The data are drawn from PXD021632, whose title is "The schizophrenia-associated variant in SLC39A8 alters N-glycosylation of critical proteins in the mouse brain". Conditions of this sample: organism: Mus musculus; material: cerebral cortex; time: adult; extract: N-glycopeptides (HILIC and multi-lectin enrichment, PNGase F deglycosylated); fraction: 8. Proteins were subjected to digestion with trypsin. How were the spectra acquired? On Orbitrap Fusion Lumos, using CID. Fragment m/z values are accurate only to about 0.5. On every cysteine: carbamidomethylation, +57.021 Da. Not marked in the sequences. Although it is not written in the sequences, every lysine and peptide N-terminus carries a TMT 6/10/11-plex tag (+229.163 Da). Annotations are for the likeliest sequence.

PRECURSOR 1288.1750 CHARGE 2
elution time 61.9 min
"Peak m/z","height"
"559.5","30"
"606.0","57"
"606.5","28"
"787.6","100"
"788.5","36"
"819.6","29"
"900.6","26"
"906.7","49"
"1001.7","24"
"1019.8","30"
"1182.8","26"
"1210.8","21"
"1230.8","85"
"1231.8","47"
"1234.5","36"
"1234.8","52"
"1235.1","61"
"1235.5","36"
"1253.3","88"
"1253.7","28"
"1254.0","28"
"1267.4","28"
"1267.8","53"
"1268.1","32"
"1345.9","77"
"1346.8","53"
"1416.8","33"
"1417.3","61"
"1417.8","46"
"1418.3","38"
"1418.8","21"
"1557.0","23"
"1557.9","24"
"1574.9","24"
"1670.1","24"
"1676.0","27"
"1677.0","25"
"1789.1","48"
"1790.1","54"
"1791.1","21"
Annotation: 819.6 = y6, 906.7 = y7, 1019.8 = y8, 1182.8 = y9, 1345.9 = y10, 1574.9 = y12, 1676.0 = y13, 1789.1 = y14, 559.5 = b3, 787.6 = b5, 900.6 = b6, 1001.7 = b7, 1230.8 = b9, 1557.0 = b11, 1670.1 = b12, 788.5 = b5 isotope, 1231.8 = b9 isotope, 1346.8 = y10 isotope, 1677.0 = y13 isotope, 1790.1 = y14 isotope
Putative peptide: TVEIN[Deamidated]LTNDYYLSGGLSEK
P(correct): 0.98
Alternatives: none
Molecular formula: C109[13C]8H185N23[15N]2O39 | Theoretical neutral mass: 2574.3471 Da | Precursor error: -4.5 ppm | Bonds covered: 9 of 18 | Observed mass: 2574.335 Da | Residues the ladder does not order: T1-E3, I4-N5, N8-D9, G14-K19